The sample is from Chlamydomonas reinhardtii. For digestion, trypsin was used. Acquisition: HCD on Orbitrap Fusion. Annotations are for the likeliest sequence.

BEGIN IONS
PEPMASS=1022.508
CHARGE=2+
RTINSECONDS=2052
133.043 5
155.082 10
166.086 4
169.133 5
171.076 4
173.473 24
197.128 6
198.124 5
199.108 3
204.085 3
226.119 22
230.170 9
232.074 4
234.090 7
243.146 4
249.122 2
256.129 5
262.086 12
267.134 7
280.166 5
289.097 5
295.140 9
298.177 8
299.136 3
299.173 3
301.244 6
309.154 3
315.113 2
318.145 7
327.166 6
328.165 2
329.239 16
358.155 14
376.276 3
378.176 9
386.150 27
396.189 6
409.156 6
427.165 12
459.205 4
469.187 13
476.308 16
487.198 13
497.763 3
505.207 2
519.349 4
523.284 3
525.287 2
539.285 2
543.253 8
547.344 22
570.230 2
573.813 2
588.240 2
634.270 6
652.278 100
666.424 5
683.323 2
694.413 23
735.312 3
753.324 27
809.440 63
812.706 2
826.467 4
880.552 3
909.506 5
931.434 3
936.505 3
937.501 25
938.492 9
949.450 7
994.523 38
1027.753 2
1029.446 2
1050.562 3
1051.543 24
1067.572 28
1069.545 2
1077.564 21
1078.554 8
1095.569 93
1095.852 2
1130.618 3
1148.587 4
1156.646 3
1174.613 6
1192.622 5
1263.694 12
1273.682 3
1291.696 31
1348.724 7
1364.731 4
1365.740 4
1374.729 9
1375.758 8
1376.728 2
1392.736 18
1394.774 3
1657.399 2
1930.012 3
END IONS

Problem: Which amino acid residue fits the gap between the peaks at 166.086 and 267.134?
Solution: The distance between the peaks is 101.048, which fits the residue mass of threonine (T), 101.048.

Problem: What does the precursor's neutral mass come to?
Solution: With 1.00728 as the proton mass, (m/z − 1.00728) × 2 = 2043.001 Da.

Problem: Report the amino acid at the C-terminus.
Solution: F = phenylalanine.

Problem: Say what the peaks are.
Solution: 166.086 y1 +F, 267.134 y2 +T, 427.165 y3 +C(+57.02), 652.278 y6 +PGA, 753.324 y7 +T, 949.450 y9 +PV, 329.239 b1 +(+229.16)-V, 476.308 b2 +F, 547.344 b3 +A, 694.413 b4 +F, 809.440 b5 +D, 937.501 b6 +Q, 994.523 b7 +G, 1095.569 b8 +T, 1192.622 b9 +P, 1291.696 b10 +V, 1392.736 b11 +T, 249.122 y2-H2O, 409.156 y3-H2O, 634.270 y6-H2O, 735.312 y7-H2O, 931.434 y9-H2O, 1077.564 b8-H2O, 1174.613 b9-H2O, 1273.682 b10-H2O, 1374.729 b11-H2O, 301.244 a1, 519.349 a3, 909.506 a6, 1067.572 a8, 1263.694 a10, 155.082 internal PG, 169.133 internal PV-CO, 197.128 internal PV, 199.108 internal TP, 226.119 internal PGA, 232.074 internal AC(+57.02), 234.090 internal C(+57.02)T-CO, 256.129 internal GTP, 262.086 internal C(+57.02)T, 280.166 internal TPV-H2O, 289.097 internal GAC(+57.02), 298.177 internal TPV, 327.166 internal TPGA, 386.150 internal PGAC(+57.02), 487.198 internal PGAC(+57.02)T, 133.043 immonium C(cam), 230.170 cleaved tag

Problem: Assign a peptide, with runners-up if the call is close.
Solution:
1. (+229.16)-VFAFDQGTPVTPGAC(+57.02)TF - near certain